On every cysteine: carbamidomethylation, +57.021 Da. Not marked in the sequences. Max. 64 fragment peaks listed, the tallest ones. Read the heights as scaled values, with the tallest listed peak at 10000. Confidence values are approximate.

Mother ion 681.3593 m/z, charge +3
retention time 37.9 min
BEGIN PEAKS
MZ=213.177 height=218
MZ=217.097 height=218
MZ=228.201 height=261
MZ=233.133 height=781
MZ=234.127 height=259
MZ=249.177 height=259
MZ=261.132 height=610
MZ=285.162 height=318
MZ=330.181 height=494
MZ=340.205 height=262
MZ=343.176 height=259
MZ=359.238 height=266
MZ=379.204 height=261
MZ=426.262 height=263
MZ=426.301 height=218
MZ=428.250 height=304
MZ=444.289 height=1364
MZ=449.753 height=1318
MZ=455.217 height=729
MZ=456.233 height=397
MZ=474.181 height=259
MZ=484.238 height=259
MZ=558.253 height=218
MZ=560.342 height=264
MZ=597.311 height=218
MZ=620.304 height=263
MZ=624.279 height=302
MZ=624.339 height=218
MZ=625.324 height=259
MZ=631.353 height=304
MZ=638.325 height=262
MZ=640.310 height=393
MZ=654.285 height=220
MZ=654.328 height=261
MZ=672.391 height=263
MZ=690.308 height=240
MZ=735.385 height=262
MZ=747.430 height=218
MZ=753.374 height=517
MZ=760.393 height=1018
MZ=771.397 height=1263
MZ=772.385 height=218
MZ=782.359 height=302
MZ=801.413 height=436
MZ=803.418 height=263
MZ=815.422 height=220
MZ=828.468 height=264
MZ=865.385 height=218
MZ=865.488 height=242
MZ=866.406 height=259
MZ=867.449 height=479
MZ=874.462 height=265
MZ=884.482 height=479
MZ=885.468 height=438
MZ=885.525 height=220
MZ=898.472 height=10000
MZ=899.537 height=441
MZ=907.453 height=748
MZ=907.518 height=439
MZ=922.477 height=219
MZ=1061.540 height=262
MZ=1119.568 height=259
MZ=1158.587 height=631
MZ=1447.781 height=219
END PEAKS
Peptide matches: {"IVENVSELPYPELDPTVK": "high, 90%"}
Modifications: none
Monoisotopic mass: 2041.0619 Da
Mass error: -2.9 ppm
Bonds covered: 8 of 17
Species: Corchorus olitorius
Neutral mass: 2041.056 Da
Residues whose order the peaks leave open: I1-N4, V5-E7, L13-D14, P15-K18
Peak annotations: 426.262 y4-H2O | 428.250 a4 | 444.289 y4 | 449.753 y8^2 | 455.217 internal PELD | 456.233 b4 | 624.339 b6-H2O | 625.324 b6-NH3 | 672.391 y6 | 735.385 y13-H2O^2 | 753.374 b7-H2O | 771.397 b7 | 801.413 y7 | 867.449 b8-NH3 | 884.482 b8 | 898.472 y8 | 1061.540 y9 | 1158.587 y10

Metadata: Sample origin: Corchorus olitorius. Sample details: strain: O-4; material: seedling. Enzymatic digestion was performed using trypsin. The mass spectrometer was TripleTOF 6600.